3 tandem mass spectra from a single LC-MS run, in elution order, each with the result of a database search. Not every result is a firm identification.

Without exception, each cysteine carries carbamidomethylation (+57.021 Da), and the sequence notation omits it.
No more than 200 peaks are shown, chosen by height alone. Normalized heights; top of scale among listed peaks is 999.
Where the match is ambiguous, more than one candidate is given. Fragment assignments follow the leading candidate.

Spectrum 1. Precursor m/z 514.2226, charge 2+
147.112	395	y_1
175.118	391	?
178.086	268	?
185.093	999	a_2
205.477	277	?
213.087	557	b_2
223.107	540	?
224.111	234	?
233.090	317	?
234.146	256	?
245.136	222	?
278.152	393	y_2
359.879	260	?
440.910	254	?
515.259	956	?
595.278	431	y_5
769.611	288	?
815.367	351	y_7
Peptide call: DPGYSTEMK (0.75)

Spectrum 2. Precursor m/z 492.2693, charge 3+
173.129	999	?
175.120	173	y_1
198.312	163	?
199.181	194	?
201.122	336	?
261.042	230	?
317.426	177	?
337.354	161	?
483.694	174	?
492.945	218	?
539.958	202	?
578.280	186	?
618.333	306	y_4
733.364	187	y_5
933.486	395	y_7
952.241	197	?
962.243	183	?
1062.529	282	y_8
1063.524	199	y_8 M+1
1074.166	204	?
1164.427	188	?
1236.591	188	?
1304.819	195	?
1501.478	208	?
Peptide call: VSILESLDKWER (0.90)

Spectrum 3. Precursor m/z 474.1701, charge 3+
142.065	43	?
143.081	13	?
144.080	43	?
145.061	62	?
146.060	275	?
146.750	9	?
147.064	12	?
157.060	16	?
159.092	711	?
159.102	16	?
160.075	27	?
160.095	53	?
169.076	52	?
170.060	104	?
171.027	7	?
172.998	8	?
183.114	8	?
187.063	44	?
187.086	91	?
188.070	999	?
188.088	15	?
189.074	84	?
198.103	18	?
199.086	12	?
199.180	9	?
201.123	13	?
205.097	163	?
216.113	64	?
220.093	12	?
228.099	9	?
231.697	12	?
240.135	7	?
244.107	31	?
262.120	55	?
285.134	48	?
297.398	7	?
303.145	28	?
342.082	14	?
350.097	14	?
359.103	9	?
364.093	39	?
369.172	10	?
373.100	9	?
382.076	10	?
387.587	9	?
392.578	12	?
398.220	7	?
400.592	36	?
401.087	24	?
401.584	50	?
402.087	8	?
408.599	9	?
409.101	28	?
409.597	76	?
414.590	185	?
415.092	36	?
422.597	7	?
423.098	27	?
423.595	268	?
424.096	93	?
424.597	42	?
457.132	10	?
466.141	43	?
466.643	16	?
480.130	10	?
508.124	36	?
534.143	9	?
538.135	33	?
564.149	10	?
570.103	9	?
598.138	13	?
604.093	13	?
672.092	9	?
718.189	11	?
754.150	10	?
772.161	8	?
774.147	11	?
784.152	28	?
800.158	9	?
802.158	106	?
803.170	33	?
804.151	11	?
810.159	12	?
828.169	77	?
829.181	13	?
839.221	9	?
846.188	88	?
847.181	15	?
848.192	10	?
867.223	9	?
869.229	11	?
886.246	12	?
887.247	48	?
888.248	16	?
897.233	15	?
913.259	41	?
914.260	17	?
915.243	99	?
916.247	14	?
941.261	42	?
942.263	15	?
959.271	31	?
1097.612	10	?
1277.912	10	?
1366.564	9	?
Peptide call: no reliable match

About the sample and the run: Origin (species): Homo sapiens. The study builds a proteome atlas of 18 human organs and 8 abundant blood cell types to infer which organs and cells contribute proteins to blood plasma, and applies organ-enriched protein panels to plasma from patient cohorts such as sepsis, pancreatitis and myocardial injury. These runs are gel-slice fractions of an erythrocyte lysate from a healthy donor. The protein sample was treated with trypsin for digestion. The fragmentation method was HCD, and the measurements were made on Q Exactive.